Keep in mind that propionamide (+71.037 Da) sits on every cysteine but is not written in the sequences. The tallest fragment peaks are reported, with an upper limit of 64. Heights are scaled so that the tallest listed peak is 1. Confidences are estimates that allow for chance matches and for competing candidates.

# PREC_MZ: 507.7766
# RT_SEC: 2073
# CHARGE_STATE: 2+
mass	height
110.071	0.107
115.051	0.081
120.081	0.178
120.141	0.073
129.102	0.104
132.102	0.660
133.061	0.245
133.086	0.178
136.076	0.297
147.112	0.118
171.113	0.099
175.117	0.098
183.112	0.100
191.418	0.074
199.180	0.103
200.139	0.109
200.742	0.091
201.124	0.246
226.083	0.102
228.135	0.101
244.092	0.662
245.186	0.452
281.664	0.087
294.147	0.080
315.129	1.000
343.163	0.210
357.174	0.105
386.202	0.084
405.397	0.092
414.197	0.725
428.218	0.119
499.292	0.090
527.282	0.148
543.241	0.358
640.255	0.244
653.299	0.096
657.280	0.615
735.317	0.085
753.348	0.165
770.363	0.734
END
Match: DQAVENILL, almost certain, 99%
Calculated monoisotopic mass: 1013.5393 Da; Precursor mass error: -0.7 ppm; Intensity explained: 69%; Cleavages seen: 7 of 8; Protein match: Serpin H1 (Serpinh1, P19324); Position in protein: 60-68; Species: Mus musculus
Fragment matches: 132.10 (y1); 171.11 (AV internal); 200.14 (NI-CO internal); 226.08 (b2-H2O); 228.14 (NI internal); 244.09 (b2); 245.19 (y2); 315.13 (b3); 343.16 (VEN internal); 357.17 (ENI internal); 386.20 (a4); 414.20 (b4); 543.24 (b5); 640.26 (b6-NH3); 657.28 (b6); 753.35 (b7-NH3); 770.36 (b7)

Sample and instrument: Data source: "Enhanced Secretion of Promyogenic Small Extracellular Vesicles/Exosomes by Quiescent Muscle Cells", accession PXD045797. The biological material was derived from Mus musculus. Experimental condition: strain: C2C12A2 myoblast subclone; material: small extracellular vesicles (exosomes) from culture supernatant; extract: ultracentrifugation exosome pellet, SDS-PAGE in-gel trypsin digest. Digestion was done with trypsin. MS/MS on Orbitrap Exploris 240, fragmentation by HCD.